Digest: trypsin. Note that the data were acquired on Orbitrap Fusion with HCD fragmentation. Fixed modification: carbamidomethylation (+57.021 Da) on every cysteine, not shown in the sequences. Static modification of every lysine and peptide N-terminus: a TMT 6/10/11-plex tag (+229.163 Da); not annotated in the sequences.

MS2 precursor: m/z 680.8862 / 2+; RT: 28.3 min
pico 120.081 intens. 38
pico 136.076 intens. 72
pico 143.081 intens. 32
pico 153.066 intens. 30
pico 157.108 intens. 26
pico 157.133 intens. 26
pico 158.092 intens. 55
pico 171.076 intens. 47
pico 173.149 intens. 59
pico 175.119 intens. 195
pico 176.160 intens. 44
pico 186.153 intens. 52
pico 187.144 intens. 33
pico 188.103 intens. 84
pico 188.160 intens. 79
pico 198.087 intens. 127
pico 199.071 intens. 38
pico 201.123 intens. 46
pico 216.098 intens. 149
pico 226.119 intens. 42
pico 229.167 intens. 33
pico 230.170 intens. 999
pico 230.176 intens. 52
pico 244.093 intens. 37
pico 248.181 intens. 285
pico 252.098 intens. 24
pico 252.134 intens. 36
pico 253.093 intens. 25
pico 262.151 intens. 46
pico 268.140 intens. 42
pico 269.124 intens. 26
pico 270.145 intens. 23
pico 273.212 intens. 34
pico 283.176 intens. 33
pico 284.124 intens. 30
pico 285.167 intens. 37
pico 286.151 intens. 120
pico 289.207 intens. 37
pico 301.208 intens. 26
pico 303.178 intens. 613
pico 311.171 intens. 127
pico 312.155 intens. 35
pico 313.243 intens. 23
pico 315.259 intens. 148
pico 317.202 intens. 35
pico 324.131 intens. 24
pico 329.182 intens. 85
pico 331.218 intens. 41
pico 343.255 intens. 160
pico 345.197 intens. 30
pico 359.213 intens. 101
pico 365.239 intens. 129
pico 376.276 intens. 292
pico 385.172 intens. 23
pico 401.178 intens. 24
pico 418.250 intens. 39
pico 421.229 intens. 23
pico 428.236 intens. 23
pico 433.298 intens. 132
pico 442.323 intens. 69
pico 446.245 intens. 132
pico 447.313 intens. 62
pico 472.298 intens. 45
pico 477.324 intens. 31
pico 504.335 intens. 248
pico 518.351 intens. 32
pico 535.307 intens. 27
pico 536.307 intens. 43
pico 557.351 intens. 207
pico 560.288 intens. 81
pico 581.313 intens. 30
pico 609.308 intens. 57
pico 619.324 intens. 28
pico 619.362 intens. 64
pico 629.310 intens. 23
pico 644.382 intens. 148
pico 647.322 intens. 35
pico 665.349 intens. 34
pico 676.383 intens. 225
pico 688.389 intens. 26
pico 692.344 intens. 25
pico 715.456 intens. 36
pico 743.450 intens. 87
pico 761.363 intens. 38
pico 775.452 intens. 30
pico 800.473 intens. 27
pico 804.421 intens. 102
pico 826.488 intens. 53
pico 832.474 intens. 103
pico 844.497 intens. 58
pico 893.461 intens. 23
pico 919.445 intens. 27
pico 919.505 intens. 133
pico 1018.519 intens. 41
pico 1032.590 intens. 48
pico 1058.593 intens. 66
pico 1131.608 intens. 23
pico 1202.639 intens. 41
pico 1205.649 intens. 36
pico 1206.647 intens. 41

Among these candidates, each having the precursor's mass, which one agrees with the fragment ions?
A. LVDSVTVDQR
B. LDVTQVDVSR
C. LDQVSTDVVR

Candidate A, LVDSVTVDQR.

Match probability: 99%
Assignments: y1 = 175.12 | y2 = 303.18 | y7 = 804.42 | y8 = 919.45 | y9 = 1018.52 | b1 = 343.26 | b2 = 442.32 | b3 = 557.35 | b4 = 644.38 | b5 = 743.45 | b6 = 844.50 | b8 = 1058.59 | y1-H2O = 157.11 | y1-NH3 = 158.09 | y2-H2O = 285.17 | y2-NH3 = 286.15 | y3-NH3 = 401.18 | b6-H2O = 826.49 | a1 = 315.26 | a5 = 715.46 | cleaved tag = 230.17